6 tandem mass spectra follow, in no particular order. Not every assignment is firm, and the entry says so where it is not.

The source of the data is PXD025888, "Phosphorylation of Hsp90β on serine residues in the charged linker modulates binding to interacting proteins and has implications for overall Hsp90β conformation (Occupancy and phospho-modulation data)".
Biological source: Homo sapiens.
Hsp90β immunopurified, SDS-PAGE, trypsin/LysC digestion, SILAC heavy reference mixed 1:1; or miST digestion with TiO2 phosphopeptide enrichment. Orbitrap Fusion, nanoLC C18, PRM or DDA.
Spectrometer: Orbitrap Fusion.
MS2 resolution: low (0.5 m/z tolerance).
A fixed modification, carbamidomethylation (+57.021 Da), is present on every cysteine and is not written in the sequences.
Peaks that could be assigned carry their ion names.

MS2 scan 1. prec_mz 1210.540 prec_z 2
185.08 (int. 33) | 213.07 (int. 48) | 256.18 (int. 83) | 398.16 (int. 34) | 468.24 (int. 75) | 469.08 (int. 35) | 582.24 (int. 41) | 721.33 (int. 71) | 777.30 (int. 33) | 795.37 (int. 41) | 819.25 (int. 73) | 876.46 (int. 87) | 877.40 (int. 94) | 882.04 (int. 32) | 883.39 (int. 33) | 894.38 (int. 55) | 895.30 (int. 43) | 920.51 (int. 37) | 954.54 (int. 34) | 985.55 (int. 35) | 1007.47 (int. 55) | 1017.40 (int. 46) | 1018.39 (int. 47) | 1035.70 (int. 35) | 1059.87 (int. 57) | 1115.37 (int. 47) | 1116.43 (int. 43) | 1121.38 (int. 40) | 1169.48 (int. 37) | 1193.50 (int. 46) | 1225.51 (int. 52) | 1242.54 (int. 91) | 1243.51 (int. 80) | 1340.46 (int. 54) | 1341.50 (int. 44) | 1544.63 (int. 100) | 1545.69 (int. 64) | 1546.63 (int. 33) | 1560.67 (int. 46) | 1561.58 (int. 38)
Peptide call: no reliable match

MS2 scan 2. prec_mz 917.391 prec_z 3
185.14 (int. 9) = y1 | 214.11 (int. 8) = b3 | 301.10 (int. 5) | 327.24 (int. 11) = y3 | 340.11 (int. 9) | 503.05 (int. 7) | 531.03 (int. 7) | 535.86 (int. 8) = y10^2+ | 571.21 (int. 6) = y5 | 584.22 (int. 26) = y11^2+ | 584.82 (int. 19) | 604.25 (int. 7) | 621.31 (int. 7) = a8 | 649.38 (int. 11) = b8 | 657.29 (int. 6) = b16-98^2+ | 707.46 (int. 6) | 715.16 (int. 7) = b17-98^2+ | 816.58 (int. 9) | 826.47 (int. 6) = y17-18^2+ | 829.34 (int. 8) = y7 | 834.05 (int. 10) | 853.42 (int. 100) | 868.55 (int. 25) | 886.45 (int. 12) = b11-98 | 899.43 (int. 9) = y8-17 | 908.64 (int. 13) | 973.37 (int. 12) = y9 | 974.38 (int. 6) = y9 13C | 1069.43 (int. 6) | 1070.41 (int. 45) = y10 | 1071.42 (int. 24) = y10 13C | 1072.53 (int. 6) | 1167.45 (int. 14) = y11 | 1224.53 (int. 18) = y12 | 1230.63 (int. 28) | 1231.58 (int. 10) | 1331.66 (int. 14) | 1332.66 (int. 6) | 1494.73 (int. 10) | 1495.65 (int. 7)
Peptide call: AAAAGLGHPAS[+79.9663]PGGSEDGPPGSEEEDAAR[+10.0083], leaning, 80%; or AAAAGLGHPASPGGS[+79.9663]EDGPPGSEEEDAAR[+10.0083], doubtful, 20%
Positional isomers that this scan does not fully resolve.
From protein: AT-rich interactive domain-containing protein 3A (ARID3A, Q99856); Position in protein: 67-95; Protein's organism: Homo sapiens

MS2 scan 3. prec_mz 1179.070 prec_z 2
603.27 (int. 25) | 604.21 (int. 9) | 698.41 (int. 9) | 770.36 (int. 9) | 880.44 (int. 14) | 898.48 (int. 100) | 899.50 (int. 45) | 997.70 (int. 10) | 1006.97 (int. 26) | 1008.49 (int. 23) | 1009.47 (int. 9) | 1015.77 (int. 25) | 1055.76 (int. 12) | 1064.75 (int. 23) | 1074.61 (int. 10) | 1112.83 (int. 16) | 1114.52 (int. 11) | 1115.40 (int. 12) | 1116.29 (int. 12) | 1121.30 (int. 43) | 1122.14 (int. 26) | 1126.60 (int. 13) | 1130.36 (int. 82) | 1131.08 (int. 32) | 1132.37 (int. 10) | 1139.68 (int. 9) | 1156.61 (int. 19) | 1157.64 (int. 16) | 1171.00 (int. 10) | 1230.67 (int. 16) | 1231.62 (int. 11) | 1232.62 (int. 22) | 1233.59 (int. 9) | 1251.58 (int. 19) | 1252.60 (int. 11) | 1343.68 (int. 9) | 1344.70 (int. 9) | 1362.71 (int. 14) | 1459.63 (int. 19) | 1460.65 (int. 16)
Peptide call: no peptide assigned

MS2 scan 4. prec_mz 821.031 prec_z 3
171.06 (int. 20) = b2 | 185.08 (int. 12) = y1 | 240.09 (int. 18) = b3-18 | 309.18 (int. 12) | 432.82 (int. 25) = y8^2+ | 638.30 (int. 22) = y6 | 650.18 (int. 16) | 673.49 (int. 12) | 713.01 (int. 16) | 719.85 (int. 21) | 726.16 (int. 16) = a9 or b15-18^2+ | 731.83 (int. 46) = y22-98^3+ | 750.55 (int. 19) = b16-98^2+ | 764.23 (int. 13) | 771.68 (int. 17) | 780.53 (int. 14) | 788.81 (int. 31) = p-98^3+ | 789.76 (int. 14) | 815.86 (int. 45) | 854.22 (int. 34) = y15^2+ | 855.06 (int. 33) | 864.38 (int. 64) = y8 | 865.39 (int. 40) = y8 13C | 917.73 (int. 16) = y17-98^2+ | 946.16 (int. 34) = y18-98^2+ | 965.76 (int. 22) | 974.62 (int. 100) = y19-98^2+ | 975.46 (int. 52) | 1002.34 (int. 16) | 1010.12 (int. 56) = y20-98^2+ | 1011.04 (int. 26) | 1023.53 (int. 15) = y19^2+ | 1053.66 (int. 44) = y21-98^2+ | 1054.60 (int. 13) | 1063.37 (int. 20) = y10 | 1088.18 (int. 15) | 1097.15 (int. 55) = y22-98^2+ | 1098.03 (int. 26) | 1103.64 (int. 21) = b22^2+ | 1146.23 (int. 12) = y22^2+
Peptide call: GLSSAGGGS[+79.9663]PHR[+10.0083]EDAQPEHSASAR[+10.0083], confident, 99%
Formula: C82[13C]12H150N27[15N]8O40P; From protein: Transcription factor IIIB 90 kDa subunit (BRF1, Q92994); Position in protein: 545-568; Protein's organism: Homo sapiens; Order not fixed by the main ion series: G1-L2, S3-A5, G6-S9, P10-D14, A15-Q16, P17-E18, H19-S22

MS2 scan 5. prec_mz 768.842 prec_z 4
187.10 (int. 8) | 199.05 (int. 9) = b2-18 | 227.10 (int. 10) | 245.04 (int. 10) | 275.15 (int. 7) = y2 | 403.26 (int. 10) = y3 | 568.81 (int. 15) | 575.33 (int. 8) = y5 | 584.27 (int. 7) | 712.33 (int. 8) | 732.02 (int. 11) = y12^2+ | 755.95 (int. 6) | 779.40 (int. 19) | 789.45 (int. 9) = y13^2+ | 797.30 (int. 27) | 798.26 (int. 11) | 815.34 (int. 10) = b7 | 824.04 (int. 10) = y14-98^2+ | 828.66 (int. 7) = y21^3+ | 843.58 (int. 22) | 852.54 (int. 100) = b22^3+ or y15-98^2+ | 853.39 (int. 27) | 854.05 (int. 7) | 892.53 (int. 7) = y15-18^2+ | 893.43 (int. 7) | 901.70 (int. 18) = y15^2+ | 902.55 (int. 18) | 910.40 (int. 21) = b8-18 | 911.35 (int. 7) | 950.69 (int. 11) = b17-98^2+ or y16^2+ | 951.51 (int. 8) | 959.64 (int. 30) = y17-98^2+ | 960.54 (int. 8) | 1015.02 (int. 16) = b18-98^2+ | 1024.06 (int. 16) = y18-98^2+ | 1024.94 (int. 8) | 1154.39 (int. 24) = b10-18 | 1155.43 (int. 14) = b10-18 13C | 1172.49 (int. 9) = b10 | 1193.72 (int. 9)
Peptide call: ESEDKPEIEDVGS[+79.9663]DEEEEKKDGDKKK, confident, 99%
Formula: C122H199N32O58P; From protein: Heat shock protein HSP 90-alpha (HSP90AA1, P07900); Position in protein: 251-276; Protein's organism: Homo sapiens; Order not fixed by the main ion series: E1-K5, P6-E7, I8-D10, G12-S13, E15-D21, G22-D23

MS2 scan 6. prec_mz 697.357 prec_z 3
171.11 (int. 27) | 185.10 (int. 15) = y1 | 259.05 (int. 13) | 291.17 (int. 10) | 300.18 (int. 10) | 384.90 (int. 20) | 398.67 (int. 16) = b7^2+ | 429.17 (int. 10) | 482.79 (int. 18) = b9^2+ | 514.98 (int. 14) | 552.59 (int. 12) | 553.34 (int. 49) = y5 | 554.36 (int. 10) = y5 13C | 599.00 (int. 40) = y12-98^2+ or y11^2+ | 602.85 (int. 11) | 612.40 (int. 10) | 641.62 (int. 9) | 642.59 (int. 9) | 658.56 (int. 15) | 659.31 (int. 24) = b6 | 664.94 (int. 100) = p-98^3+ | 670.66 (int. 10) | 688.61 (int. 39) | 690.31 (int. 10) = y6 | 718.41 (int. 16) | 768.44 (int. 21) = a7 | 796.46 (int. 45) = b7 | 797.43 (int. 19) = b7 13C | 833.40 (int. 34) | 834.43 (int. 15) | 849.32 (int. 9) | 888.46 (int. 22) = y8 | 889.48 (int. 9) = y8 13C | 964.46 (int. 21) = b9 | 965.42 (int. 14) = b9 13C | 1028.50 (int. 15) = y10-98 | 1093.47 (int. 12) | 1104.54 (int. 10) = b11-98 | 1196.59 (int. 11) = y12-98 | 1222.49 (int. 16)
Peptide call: PIR[+10.0083]PGQHPAAS[+79.9663]PTHPSAIR[+10.0083], confident, 98%
Formula: C75[13C]12H141N22[15N]8O27P; From protein: Kinesin-1 heavy chain (KIF5B, P33176); Position in protein: 923-941; Protein's organism: Homo sapiens; Order not fixed by the main ion series: P1-Q6, P8-A9, A10-S11, P12-T13, P15-I18